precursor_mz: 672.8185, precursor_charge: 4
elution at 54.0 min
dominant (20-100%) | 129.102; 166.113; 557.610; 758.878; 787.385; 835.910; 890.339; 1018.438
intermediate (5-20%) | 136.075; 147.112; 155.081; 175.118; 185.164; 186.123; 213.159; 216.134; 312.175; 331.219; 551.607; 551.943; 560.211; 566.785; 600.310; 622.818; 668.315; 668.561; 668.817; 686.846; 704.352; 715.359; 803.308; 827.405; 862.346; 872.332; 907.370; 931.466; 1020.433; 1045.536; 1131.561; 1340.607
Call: (ac)-MDRDWGSKPGSGGAATAQNEAIDRR
Posterior probability: 90%
PTMs: acetylation on the N-terminus
Calculated mass: 2687.2470 Da
Error: -0.8 ppm
Bond coverage: 11 of 24
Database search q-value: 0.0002
Source protein: Matrin-type domain-containing protein (AXG93_4360s1150, A0A176W311)
Location: 1-25
Species: Marchantia polymorpha
Precursor neutral mass: 2687.245 Da
Residues the ladder does not order: M1-D4, W5-G6, G13-A14, A15-D23
Matched peaks: [(155.081, "internal PG"), (166.113, "y(2)²⁺"), (175.118, "y(1)"), (216.134, "internal SK"), (331.219, "y(2)"), (557.610, "y(17)³⁺"), (560.211, "b(4)"), (600.310, "y(18)³⁺"), (622.818, "y(11)²⁺"), (668.315, "prec-H2O⁴⁺"), (668.561, "prec-NH3⁴⁺"), (668.817, "prec-NH3⁴⁺+i"), (686.846, "y(13)²⁺"), (715.359, "y(14)²⁺"), (758.878, "y(15)²⁺"), (787.385, "y(16)²⁺"), (803.308, "b(6)"), (827.405, "y(17)-NH3²⁺"), (835.910, "y(17)²⁺"), (862.346, "a(7)"), (872.332, "b(7)-H2O"), (890.339, "b(7)"), (1018.438, "b(8)")]

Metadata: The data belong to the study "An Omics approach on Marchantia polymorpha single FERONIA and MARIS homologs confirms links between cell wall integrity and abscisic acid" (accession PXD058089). The sample was obtained from Marchantia polymorpha. Recorded for this sample: run type: fraction series; material: thallus with rhizoids; pooled conditions: Tak-1, Tak-2, Mpfer-1, Mpmri-1; extract: strong cation exchange fractionation; fraction: SCX fraction 8. Enzyme used for proteolysis: trypsin. MS instrument: Q Exactive Plus | fragmentation: HCD.